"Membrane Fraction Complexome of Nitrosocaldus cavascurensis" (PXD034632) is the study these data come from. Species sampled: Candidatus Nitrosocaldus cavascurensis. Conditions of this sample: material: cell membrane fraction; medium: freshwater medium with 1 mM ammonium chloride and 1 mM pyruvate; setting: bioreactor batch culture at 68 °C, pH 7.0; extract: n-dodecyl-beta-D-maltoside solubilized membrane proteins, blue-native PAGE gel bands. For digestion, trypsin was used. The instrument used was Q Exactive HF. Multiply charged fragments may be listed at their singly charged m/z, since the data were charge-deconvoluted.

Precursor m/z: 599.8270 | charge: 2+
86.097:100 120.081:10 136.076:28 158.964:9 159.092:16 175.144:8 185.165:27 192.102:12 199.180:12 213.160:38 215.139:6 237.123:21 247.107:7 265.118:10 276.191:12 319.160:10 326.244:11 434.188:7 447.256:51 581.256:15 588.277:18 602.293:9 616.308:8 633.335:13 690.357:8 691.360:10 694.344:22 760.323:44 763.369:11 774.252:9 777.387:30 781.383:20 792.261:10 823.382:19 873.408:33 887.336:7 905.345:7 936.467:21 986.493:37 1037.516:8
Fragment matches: 588.277 y4 | 760.323 y6 +GD | 873.408 y7 +L | 986.493 y8 +L | 213.160 b2 +VL | 326.244 b3 +L | 185.165 a2 | 86.097 imm L/I | 136.076 imm Y
Shortlist:
1) VLLLGDYSYR (prob. 90%)
Mods: none; Elemental formula: C56H87N13O16; Precursor mass error: +0.1 ppm; Bonds covered: 4 of 9; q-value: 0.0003